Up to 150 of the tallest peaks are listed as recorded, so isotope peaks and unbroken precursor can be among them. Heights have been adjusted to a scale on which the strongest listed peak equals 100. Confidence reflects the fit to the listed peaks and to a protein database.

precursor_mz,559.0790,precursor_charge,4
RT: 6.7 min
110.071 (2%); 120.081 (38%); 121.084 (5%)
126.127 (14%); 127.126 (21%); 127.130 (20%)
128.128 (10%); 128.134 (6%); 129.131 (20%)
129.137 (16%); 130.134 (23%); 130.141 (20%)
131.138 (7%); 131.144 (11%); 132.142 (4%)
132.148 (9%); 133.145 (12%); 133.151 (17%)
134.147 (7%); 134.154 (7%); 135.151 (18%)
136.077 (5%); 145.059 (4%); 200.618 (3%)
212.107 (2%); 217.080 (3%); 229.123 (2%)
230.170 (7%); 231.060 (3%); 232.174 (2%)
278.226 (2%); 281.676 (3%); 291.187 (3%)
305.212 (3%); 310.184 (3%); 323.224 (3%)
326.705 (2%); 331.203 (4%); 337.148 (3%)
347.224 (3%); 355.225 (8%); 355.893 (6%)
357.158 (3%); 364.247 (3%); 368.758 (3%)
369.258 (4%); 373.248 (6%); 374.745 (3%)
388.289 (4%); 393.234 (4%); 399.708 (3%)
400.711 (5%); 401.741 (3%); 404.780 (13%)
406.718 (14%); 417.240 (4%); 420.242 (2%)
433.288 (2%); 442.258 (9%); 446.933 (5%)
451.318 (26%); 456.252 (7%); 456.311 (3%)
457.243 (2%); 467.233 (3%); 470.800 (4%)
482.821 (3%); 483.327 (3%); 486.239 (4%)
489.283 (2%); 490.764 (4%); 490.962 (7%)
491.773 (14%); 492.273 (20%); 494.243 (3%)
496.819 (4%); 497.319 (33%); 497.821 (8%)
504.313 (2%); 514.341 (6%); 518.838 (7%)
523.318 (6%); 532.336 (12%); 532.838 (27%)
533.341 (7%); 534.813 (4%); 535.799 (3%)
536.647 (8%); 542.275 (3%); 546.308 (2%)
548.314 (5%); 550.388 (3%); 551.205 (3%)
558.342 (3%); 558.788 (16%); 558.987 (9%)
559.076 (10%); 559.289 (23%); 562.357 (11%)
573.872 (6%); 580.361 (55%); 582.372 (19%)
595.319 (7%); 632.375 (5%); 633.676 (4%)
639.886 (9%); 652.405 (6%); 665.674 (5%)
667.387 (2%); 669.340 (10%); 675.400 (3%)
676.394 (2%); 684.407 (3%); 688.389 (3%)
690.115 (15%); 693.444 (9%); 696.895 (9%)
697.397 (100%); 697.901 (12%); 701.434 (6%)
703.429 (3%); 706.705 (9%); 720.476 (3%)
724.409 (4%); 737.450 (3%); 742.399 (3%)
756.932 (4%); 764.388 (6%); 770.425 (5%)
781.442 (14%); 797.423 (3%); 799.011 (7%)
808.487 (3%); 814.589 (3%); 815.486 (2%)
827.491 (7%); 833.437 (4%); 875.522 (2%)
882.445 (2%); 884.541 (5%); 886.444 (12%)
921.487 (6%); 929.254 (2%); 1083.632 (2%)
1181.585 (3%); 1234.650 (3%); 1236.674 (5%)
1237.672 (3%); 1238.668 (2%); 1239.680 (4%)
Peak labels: 120.081 is imm F; 121.084 is imm F isotope; 126.127 is reporter ion; 127.126 is reporter ion; 127.130 is reporter ion; 128.128 is reporter ion; 128.134 is reporter ion; 129.131 is reporter ion; 129.137 is reporter ion; 130.134 is reporter ion; 130.141 is reporter ion; 131.138 is reporter ion; 131.144 is reporter ion; 132.142 is reporter ion; 132.148 is reporter ion; 133.145 is reporter ion; 133.151 is reporter ion; 134.147 is reporter ion; 134.154 is reporter ion; 135.151 is reporter ion; 231.060 is int(DD); 281.676 is y_2-H2O++; 305.212 is tag ion; 347.224 is y_3++; 369.258 is b_1++; 404.780 is b_2++; 433.288 is b_3++; 451.318 is y_1; 497.319 is b_4++; 497.821 is b_4++ isotope; 532.838 is b_5++; 533.341 is b_5++ isotope; 559.076 is parent++++; 580.361 is y_2; 582.372 is b_6++; 639.886 is b_7++; 688.389 is b_8-H2O++; 693.444 is y_3; 697.397 is b_8++; 697.901 is b_8++ isotope
ID: [TMTpro]-K[TMTpro]AGQAVDDFIEK[TMTpro]
Certainty: very strong
Modified residues: a TMTpro tag on the N-terminus, a TMTpro tag on K1 and a TMTpro tag on K12
Precursor mass error: -3.0 ppm
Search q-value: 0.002
Protein's organism: Homo sapiens
Cleavage: one end was not made by the enzyme
Order not shown by the fragments: none

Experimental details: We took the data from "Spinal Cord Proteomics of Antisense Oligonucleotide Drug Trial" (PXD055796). The origin of the sample is Homo sapiens. Experimental condition: run type: fraction series; material: spinal cord tissue; extract: high-pH reversed-phase peptide fraction; fraction: 86. The proteins were cleaved with trypsin. Setup: Orbitrap Astral, HCD.